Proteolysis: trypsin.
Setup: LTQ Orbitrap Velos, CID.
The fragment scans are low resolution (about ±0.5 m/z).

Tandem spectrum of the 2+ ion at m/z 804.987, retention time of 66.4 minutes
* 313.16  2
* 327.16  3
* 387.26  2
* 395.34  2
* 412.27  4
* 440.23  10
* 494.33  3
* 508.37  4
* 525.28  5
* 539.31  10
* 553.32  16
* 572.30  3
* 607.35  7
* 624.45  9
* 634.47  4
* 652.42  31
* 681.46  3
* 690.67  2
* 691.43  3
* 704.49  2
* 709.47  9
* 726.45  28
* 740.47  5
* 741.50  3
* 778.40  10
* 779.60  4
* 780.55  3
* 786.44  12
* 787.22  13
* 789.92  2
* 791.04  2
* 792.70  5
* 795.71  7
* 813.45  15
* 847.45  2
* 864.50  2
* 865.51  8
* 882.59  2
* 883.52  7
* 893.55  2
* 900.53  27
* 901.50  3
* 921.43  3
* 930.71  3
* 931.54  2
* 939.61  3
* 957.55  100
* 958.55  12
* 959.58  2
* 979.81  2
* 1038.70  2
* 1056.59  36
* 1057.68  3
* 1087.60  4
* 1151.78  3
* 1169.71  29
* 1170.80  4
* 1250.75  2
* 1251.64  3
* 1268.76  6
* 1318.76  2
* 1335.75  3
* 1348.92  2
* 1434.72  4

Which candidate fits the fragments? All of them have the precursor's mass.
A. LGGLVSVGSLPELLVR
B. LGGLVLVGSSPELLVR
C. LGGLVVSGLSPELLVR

B = LGGLVLVGSSPELLVR.

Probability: 0.99
Peak assignments:
387.26: y(3) +LVR
726.45: y(6) +PEL
813.45: y(7) +S
900.53: y(8) +S
957.55: y(9) +G
1056.59: y(10) +V
1169.71: y(11) +L
1268.76: y(12) +V
440.23: b(5)
553.32: b(6) +L
652.42: b(7) +V
709.47: b(8) +G
1335.75: b(14)
1434.72: b(15) +V
882.59: y(8)-H2O
939.61: y(9)-H2O
1250.75: y(12)-H2O
1251.64: y(12)-NH3
634.47: b(7)-H2O
778.40: b(9)-H2O
865.51: b(10)-H2O
313.16: a(4)
412.27: a(5)
525.28: a(6)
624.45: a(7)
681.46: a(8)
901.50: y(8) isotope
958.55: y(9) isotope
1057.68: y(10) isotope
1170.80: y(11) isotope